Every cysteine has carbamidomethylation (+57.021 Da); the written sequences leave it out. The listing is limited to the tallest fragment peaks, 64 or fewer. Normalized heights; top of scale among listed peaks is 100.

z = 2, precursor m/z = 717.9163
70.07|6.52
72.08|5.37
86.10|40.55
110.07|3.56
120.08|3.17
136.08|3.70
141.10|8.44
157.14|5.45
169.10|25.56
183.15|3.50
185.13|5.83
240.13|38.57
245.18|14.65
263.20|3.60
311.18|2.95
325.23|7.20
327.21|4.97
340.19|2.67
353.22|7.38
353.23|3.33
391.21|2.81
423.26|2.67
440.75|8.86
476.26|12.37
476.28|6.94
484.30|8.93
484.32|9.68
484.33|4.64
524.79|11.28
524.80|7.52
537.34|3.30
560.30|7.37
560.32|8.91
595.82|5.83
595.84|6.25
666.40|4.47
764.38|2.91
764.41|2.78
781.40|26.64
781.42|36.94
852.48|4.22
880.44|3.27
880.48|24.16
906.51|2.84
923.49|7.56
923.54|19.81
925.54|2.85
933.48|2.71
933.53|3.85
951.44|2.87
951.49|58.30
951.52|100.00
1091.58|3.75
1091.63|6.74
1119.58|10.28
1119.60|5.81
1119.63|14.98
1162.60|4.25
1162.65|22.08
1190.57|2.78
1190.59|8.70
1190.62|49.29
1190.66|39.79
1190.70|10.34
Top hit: RGLPLEDVAPAALL, probability 99%
PTMs: none | Elemental formula: C65H111N17O19 | Monoisotopic mass: 1433.8242 Da | Bond coverage: 8 of 13 | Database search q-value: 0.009 | From protein: Small ribosomal subunit protein uS5 (rpsE, A0A423V2L3) | Protein positions: 180-193 | Taxon: Streptomyces globisporus | Order taken from the database: R1-L5
Labelled peaks: {"245.18": "y_2+ +LL", "484.32": "y_5+ +PAA", "537.34": "b_5+", "666.40": "b_6+ +E", "781.42": "b_7+ +D", "391.21": "b_7++", "880.48": "b_8+ +V", "440.75": "b_8++", "951.52": "b_9+ +A", "476.26": "b_9++", "524.79": "b_10++ +P", "1119.63": "b_11+ +A", "560.30": "b_11++", "1190.66": "b_12+ +A", "764.38": "b_7-NH3+", "933.53": "b_9-H2O+", "1162.65": "a_12+", "185.13": "int AL", "240.13": "int APA", "353.22": "int PAAL", "70.07": "imm. P", "72.08": "imm. V", "86.10": "imm. L/I"}

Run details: Species: Streptomyces globisporus. The peptides come from proteins digested with trypsin. Mass spectrometer: TripleTOF 5600.